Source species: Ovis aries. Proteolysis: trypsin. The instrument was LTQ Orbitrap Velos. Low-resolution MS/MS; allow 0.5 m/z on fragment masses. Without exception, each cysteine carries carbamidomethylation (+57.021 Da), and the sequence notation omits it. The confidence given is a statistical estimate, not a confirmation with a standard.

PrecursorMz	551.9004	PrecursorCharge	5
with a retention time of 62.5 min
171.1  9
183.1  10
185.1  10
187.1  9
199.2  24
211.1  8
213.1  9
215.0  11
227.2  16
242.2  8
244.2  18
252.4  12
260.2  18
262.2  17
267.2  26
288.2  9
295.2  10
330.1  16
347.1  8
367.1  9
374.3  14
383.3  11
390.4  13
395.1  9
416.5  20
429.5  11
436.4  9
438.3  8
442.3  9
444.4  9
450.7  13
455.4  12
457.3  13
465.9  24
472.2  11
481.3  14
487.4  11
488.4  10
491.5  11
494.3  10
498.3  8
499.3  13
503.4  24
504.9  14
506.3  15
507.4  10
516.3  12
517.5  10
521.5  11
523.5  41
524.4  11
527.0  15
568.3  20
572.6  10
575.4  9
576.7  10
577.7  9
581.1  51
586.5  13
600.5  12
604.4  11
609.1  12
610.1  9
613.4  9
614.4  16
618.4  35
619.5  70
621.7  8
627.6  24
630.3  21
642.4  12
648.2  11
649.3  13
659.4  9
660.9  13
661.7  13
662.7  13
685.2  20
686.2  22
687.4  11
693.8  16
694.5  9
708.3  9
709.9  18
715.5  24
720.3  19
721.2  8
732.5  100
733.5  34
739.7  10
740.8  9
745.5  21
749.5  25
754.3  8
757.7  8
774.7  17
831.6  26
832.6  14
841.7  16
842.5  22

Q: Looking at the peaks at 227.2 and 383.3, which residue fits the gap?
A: The gap is 156.1, which matches arginine (R), residue mass 156.1.

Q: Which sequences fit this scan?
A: IIRPFFLKHESQVDDVVNDLKDK
Estimated confidence: 99%

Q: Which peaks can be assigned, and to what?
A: 732.5 (y6), 581.1 (y15^3 or y10^2), 523.5 (y9^2), 618.4 (y5), 733.5 (y6+i), 831.6 (y7), 627.6 (b5), 503.4 (y4), 685.2 (b11^2), 262.2 (y2), 227.2 (b2), 832.6 (y7+i), 390.4 (y3), 600.5 (y5-H2O), 383.3 (b3), 694.5 (y12^2)

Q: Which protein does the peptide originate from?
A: Receptor accessory protein 5 (REEP5, A0AC11BSB7), residues 171 to 193 (other genes whose proteins hold it: 1).

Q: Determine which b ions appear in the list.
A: b2, b3, b5 and b11.

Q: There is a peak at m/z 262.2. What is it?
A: The peak at m/z 262.2 comes from y2, that is, the last 2 residues (DK), charge 1+.

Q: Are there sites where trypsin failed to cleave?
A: Missed sites: 2, after K8 and K21.